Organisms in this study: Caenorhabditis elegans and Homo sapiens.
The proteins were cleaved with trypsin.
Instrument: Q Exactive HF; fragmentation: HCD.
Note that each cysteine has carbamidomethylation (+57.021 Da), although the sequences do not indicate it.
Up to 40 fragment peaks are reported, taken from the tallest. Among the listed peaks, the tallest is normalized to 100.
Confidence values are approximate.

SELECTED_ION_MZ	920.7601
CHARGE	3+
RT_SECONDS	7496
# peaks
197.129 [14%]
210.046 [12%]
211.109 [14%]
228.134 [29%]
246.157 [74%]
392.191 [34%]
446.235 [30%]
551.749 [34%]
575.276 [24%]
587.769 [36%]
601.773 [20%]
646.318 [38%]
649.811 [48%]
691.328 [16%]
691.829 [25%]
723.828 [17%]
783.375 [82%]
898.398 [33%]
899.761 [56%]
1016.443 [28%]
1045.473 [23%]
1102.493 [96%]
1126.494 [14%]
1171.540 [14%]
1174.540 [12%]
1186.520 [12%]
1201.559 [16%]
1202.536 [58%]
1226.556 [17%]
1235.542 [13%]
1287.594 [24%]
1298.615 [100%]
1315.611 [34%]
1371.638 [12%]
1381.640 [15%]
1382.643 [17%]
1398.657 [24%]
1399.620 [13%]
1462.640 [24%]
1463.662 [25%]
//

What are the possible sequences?
1. LNQEEMRDWIM(ox)PVGFDHAEAEAR (99%)

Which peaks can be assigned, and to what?
y12 at 1298.615, y10 at 1102.493, y7 at 783.375, y2 at 246.157, b9 at 1202.536, y12++ at 649.811, y6 at 646.318, y10++ at 551.749, y7++ at 392.191, b10 at 1315.611, y8 at 898.398, y4 at 446.235, b2 at 228.134, b8 at 1016.443, b11-CH4SO at 1398.657, b11 at 1462.640, y5 at 575.276, y9 at 1045.473, b9++ at 601.773, y11 at 1201.559, int(PV) at 197.129, b2-NH3 at 211.109